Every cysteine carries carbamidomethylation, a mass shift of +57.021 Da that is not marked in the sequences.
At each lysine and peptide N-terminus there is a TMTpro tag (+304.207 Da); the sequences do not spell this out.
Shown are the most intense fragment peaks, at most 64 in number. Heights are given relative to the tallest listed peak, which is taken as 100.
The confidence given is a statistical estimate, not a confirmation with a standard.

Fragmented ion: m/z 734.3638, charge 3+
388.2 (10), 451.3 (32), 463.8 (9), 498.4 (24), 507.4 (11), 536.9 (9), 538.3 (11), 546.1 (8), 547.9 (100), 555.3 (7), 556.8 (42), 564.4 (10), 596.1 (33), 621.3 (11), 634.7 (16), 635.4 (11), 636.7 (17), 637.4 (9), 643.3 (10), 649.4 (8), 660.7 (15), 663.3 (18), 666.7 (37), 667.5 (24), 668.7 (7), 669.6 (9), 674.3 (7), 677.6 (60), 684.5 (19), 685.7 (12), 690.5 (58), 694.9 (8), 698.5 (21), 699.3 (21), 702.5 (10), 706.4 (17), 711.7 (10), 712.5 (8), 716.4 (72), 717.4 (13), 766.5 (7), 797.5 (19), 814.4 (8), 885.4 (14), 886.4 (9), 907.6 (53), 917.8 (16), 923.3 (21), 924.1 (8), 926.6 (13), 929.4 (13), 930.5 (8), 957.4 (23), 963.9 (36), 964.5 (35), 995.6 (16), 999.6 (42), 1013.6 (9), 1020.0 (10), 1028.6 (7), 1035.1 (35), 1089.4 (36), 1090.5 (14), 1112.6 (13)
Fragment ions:
y4: 388.2
y7: 699.3
y8: 814.4
y9: 929.4
y10: 1089.4
b3: 698.5
b4: 797.5
b5: 926.6
b6: 1013.6
b7: 1112.6
b8++: 636.7
b13++: 907.6
b14++: 963.9
b15++: 999.6
b16++: 1035.1
b6-H2O: 995.6
y9 13C: 930.5
y10 13C: 1090.5
Putative IDs:
1. VFFVESVCDDPDVIAAN (confidence 90%)
PTMs: only the fixed ones | Molecular formula: C92[13C]7H150N20[15N]2O32S | Calculated mass: 2200.0683 Da | Mass error: +0.6 ppm | Intensity explained: 30% | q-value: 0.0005 | Protein: 6-phosphofructo-2-kinase/fructose-2,6-bisphosphatase 2 (PFKFB2, O60825) | Position in protein: 151-167 | Taxon: Homo sapiens | Order not shown by the fragments: V1-F3, P11-V13

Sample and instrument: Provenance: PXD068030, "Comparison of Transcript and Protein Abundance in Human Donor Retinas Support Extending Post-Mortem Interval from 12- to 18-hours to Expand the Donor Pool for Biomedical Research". The origin of the sample is Homo sapiens. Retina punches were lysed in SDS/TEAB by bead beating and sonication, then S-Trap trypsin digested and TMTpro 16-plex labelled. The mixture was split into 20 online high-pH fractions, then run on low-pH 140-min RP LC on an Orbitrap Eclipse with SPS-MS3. Conditions of this sample: material: retina (macular punch inferior to fovea); mixed in multiplex: post-mortem interval 12 h and 18 h, 7 donors; fraction: high pH fraction 22% acetonitrile. The sample was digested using trypsin. The instrument was Orbitrap Eclipse, and the fragmentation method was CID. Expect fragment mass errors of up to 0.5 m/z.